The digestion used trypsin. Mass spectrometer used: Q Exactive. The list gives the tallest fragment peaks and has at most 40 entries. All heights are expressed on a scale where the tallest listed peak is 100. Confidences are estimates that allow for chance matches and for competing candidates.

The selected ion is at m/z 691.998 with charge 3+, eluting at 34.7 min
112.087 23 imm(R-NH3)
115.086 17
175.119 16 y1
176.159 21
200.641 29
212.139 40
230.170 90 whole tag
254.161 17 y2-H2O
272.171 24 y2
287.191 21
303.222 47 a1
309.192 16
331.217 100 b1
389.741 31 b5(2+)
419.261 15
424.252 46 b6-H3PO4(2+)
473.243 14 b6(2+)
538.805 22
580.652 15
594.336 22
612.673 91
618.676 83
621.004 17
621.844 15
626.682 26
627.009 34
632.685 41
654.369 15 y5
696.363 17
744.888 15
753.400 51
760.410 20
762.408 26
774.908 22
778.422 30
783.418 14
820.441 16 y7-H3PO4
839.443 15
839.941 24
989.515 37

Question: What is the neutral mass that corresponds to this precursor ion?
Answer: 2072.972 Da [(m/z − 1.00728) × 3].

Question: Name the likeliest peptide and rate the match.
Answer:
1. (tmt)-TPPPRS(ph)PNPS(ph)PERPR - near certain, 99%